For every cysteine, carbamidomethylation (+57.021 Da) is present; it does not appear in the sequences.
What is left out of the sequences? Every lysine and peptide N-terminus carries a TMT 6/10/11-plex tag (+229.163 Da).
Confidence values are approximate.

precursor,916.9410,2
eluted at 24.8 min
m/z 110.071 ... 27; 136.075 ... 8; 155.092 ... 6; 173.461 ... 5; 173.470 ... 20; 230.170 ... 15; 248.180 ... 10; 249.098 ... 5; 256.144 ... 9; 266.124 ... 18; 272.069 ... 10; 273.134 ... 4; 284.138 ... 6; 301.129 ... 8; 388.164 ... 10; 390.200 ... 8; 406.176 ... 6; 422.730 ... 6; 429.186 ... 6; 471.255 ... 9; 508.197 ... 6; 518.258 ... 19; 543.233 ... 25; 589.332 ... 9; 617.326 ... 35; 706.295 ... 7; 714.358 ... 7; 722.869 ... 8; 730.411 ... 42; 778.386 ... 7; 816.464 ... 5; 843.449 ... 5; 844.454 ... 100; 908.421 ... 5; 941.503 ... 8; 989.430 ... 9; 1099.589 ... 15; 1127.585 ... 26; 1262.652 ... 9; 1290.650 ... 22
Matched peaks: [(406.176, "y3"), (543.233, "y4"), (706.295, "y5"), (989.430, "y7"), (390.200, "b1"), (518.258, "b2"), (617.326, "b3"), (730.411, "b4"), (844.454, "b5"), (941.503, "b6"), (1127.585, "b7"), (1290.650, "b8"), (714.358, "b9 2+"), (778.386, "b10 2+"), (388.164, "y3-H2O"), (589.332, "a3"), (816.464, "a5"), (1099.589, "a7"), (1262.652, "a8"), (908.421, "prec-NH3 2+"), (256.144, "internal PW-CO"), (266.124, "internal HQ"), (273.134, "internal YH-CO"), (284.138, "internal PW"), (301.129, "internal YH"), (429.186, "internal YHQ"), (110.071, "imm H"), (136.075, "imm Y"), (230.170, "whole tag")]
ID: CQVINPWYHQCV
Certainty: secure
Next best: nothing close
PTMs: only the fixed ones | Molecular formula: C79[13C]4H122N21[15N]O21S2 | Monoisotopic mass: 1831.8701 Da | Error: -1.4 ppm | Intensity explained: 84% | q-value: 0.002 | Source protein: lytic cellulose monooxygenase (C4-dehydrogenating) (CTHT_0025030, G0S5P8) | Species: Chaetomium thermophilum

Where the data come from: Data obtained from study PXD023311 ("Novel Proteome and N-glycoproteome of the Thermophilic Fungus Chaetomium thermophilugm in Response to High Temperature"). This sample is of Thermochaetoides thermophila origin. Conditions of this sample: strain: CGMCC 3.17990; material: mycelium; medium: CCM medium; time: 3 days growth; temperature: 30, 50 and 55 °C mixed in one TMT set; fraction: 16. Digestion: trypsin. Instrument and fragmentation method: Q Exactive Plus, HCD.